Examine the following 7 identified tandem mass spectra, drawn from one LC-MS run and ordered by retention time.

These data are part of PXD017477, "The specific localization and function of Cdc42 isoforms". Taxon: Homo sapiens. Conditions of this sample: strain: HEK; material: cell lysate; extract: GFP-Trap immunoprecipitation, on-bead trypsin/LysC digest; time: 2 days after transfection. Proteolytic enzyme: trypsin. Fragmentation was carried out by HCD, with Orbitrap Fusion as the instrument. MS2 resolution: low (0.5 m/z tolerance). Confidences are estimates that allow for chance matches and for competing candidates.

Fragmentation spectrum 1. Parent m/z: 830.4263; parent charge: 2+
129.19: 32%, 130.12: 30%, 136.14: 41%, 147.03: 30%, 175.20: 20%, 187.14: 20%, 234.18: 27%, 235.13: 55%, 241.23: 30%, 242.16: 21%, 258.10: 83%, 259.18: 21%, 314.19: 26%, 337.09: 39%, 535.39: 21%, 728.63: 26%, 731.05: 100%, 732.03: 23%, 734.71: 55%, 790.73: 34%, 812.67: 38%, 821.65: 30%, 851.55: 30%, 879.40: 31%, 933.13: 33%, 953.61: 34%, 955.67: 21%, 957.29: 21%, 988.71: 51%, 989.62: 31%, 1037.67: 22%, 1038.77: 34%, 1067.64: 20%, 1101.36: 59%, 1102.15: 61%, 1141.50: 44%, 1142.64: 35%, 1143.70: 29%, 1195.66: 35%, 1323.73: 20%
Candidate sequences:
1) AQHQQNFTGLSTLSK: 99%
Modifications: none
Chemical formula: C71H114N22O24
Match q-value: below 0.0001
Species: Homo sapiens
Residues whose order the peaks leave open: A1-Q2, F7-T8, G9-L10, S11-L13
Ions assigned: 147.03 y(1); 234.18 y(2); 535.39 y(5); 953.61 y(9); 1067.64 y(10); 1195.66 y(11); 1323.73 y(12); 731.05 y(13)(2+); 337.09 b(3); 955.67 b(8); 129.19 y(1)-H2O; 821.65 p-H2O(2+)

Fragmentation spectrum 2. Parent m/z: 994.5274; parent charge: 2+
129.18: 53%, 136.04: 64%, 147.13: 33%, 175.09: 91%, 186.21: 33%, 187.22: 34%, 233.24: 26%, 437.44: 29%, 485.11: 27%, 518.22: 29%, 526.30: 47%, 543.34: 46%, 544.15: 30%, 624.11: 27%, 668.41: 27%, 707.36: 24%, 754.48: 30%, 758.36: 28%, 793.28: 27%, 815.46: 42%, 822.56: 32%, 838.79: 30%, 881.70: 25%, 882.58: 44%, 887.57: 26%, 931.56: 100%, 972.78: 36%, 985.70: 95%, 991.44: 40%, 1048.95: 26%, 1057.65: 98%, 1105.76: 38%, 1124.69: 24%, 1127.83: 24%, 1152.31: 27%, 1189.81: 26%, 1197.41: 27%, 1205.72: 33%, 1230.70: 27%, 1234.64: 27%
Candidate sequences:
1) ILREIESTDTACIGPTLR: 90%
Species: Homo sapiens
Ions assigned: 175.09 y(1); 543.34 y(5); 931.56 y(9); 1234.64 y(12); 881.70 y(16)(2+); 754.48 b(6); 1057.65 b(9); 526.30 y(5)-NH3; 985.70 p-H2O(2+)

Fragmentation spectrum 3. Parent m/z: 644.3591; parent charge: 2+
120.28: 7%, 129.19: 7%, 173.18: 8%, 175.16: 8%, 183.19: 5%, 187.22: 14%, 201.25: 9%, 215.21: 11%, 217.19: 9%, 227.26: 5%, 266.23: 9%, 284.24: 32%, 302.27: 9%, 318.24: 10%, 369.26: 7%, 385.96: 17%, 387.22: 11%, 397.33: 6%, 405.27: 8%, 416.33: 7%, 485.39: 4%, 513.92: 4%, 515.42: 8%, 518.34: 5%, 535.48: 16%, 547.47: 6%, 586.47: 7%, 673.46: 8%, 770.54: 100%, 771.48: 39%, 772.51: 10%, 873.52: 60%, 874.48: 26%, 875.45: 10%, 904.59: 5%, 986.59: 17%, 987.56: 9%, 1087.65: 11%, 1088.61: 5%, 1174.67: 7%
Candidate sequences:
1) LSTLCPSAVLQR: 90%
Species: Homo sapiens
Ions assigned: 175.16 y(1); 416.33 y(3); 515.42 y(4); 586.47 y(5); 673.46 y(6); 770.54 y(7); 385.96 y(7)(2+); 873.52 y(8); 986.59 y(9); 1087.65 y(10); 1174.67 y(11); 201.25 b(2); 302.27 b(3); 518.34 b(5); 535.48 y(10)-H2O(2+); 183.19 b(2)-H2O; 284.24 b(3)-H2O; 397.33 b(4)-H2O; 173.18 a(2); 387.22 a(4); 771.48 y(7) isotope; 874.48 y(8) isotope; 987.56 y(9) isotope; 1088.61 y(10) isotope

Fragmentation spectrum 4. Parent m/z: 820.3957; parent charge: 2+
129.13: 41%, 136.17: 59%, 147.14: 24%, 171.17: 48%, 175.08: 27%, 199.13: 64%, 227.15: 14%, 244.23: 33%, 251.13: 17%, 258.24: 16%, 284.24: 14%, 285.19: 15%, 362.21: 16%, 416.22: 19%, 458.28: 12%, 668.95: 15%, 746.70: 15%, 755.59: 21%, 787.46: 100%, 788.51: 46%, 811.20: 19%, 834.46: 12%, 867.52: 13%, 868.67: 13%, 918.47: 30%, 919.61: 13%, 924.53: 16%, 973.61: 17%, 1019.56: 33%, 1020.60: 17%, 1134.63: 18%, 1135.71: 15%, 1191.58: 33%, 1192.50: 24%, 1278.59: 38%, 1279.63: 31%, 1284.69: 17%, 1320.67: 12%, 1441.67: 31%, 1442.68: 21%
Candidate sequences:
1) VVYSGDTMPCEALVR: 90%
Species: Homo sapiens
Ions assigned: 175.08 y(1); 458.28 y(4); 787.46 y(7); 918.47 y(8); 1019.56 y(9); 1134.63 y(10); 1191.58 y(11); 1278.59 y(12); 1441.67 y(13); 199.13 b(2); 362.21 b(3); 171.17 a(2); 811.20 p-H2O(2+); 136.17 Imm-Y; 788.51 y(7) isotope; 919.61 y(8) isotope; 1020.60 y(9) isotope; 1135.71 y(10) isotope; 1192.50 y(11) isotope; 1279.63 y(12) isotope; 1442.68 y(13) isotope

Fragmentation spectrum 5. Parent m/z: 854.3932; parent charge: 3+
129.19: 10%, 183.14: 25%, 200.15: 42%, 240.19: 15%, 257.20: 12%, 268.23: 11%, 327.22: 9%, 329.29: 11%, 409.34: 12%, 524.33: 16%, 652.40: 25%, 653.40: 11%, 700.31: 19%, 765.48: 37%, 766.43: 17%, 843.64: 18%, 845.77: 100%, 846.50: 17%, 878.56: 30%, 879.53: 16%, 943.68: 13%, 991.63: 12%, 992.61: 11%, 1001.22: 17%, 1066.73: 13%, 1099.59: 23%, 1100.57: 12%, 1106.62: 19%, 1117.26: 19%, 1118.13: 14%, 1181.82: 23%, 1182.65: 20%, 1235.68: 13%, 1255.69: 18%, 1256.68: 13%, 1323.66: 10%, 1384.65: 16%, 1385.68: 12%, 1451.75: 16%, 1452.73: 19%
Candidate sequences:
1) AQETMDSLAMVEGVSSCQDLYRK: 90%
Species: Homo sapiens
Ions assigned: 1099.59 y(9); 1255.69 y(11); 1384.65 y(12); 843.64 y(15)(2+); 943.68 y(17)(2+); 1001.22 y(18)(2+); 1066.73 y(19)(2+); 1117.26 y(20)(2+); 1181.82 y(21)(2+); 200.15 b(2); 329.29 b(3); 129.19 y(1)-H2O; 183.14 b(2)-NH3; 1100.57 y(9) isotope; 1256.68 y(11) isotope; 1385.68 y(12) isotope

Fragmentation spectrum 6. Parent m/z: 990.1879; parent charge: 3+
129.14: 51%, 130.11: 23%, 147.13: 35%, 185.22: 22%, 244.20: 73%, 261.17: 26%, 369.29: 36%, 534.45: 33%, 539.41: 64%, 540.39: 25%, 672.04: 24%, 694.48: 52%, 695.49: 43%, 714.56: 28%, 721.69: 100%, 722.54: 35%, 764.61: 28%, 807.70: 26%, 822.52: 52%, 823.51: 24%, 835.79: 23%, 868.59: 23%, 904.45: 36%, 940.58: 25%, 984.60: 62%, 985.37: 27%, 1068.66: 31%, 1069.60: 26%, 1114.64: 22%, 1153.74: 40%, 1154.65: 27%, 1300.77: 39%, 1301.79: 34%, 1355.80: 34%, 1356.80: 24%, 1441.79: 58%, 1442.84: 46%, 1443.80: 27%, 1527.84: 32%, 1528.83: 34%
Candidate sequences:
1) VIRPLDQPSSFDATPYIKDLFTCTIK: 90%
Species: Homo sapiens
Ions assigned: 147.13 y(1); 940.58 y(8); 1068.66 y(9); 1441.79 y(12); 721.69 y(12)(2+); 807.70 y(14)(2+); 1300.77 y(23)(2+); 369.29 b(3); 694.48 b(6); 822.52 b(7); 1527.84 b(14); 764.61 b(14)(2+); 129.14 y(1)-H2O; 185.22 a(2) or b(3)(2+); 984.60 p-H2O(3+); 823.51 b(7) isotope; 1069.60 y(9) isotope; 1442.84 y(12) isotope; 1528.83 b(14) isotope

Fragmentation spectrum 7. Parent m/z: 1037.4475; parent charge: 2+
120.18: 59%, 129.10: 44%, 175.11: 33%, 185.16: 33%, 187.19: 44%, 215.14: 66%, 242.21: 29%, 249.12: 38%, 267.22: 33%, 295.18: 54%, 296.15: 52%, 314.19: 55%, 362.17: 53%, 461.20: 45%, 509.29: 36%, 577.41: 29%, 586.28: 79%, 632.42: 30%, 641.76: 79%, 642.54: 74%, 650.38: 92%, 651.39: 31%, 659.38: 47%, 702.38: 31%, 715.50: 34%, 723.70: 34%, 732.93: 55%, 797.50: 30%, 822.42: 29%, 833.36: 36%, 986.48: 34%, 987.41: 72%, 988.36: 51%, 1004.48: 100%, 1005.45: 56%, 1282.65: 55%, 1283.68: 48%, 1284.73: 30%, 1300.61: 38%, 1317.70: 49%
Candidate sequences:
1) QSFHMAMGNPSEFFVDVM: 90%
Modifications: none
Chemical formula: C92H132N22O27S3
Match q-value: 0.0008
Species: Homo sapiens
Residues whose order the peaks leave open: Q1-A6, G8-N9, P10-E12, F14-D16, V17-M18
Ions assigned: 249.12 y(2); 702.38 b(6); 833.36 b(7); 1004.48 b(9); 1317.70 b(12); 659.38 b(12)(2+); 732.93 b(13)(2+); 986.48 b(9)-H2O; 797.50 b(14)-H2O(2+); 120.18 Imm-F; 1005.45 b(9) isotope